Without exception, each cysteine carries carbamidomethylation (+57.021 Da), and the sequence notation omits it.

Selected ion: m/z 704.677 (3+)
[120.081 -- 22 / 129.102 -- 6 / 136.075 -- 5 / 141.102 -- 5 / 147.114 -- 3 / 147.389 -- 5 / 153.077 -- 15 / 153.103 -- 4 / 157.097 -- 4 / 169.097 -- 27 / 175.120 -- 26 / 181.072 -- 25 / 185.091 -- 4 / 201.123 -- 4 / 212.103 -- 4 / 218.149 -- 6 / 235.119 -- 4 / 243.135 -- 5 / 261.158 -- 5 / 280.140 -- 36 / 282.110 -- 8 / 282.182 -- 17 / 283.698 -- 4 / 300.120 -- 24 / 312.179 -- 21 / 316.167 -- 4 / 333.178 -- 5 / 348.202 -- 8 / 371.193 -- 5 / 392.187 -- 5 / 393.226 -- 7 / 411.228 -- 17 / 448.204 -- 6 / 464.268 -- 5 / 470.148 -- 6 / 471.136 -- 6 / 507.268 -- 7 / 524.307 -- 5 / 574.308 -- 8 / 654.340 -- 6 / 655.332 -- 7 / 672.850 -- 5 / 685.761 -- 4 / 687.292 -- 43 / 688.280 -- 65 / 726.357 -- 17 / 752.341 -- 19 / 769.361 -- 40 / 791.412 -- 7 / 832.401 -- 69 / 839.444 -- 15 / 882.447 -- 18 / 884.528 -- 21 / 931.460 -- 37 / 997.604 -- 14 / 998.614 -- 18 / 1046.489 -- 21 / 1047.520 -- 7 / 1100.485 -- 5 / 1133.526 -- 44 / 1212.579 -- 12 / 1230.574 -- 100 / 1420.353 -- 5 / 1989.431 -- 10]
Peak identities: imm. F (120.081) | imm. Y (136.075) | a1 (153.077) | int(PS-CO) (157.097) | y1 (175.120) | b1 (181.072) | int(PS) (185.091) | b2 (280.140) | int(PSD-H2O) (282.110) | int(PSD) (300.120) | y2 (312.179) | b3 (393.226) | b4 (507.268) | y4 (574.308) | b5 (654.340) | b6-NH3 (752.341) | b6 (769.361) | y6 (832.401) | b7 (882.447) | y7 (931.460) | y8 (1046.489) | y9 (1133.526) | y10-H2O (1212.579) | y10 (1230.574)
Rank 1: [Carbamyl]-HVINFDLPSDVEEYVHR, probability 80%
Observed mass: 2111.009 Da

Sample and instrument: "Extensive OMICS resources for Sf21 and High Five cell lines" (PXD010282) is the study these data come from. Organisms in this study: Spodoptera frugiperda and Trichoplusia ni. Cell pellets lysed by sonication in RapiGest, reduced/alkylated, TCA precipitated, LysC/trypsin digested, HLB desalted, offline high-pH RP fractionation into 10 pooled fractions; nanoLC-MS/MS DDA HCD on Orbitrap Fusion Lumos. Recorded for this sample: strain: High Five; material: cells; extract: tryptic peptides, high pH reversed-phase prefractionated; method: MaxQuant Andromeda peak list, HCD FTMS. Enzyme used for proteolysis: trypsin. Note that fragments of known charge are reported as if singly charged.